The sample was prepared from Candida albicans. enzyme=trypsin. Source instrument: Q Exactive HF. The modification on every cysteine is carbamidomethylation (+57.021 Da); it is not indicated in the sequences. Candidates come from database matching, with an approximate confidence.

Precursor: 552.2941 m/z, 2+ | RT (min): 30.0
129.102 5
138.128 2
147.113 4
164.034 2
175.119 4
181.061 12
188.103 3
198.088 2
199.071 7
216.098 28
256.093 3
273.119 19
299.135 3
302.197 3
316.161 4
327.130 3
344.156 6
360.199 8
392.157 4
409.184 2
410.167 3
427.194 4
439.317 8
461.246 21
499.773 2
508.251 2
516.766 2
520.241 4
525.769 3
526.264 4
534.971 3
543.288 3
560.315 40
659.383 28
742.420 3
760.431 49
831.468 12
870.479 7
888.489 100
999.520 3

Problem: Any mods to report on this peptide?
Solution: No.

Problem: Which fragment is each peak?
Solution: {"y1": 175.119, "y4": 360.199, "y5": 461.246, "y6": 560.315, "y7": 659.383, "y8": 760.431, "y9": 831.468, "y10": 888.489, "b2": 216.098, "b3": 273.119, "b4": 344.156, "y8-H2O": 742.420, "y10-H2O": 870.479, "y11-NH3": 999.520, "y11-H2O^2+": 499.773, "b2-H2O": 198.088, "b2-NH3": 199.071, "b3-NH3": 256.093, "b4-NH3": 327.130, "b5-H2O": 427.194, "b6-H2O": 526.264, "a2": 188.103, "a4": 316.161, "parent-H2O^2+": 543.288}

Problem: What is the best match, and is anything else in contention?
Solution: SQGATVVTGGAR
Certainty: firm, 99%

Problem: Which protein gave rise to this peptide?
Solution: Aldehyde dehydrogenase (NAD(P)(+)) (ALD5, A0A1D8PGT5), residues 362 to 373.

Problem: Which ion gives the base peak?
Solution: Assignment for m/z 888.489: y10, i.e. the last 10 residues (GATVVTGGAR), charge 1+.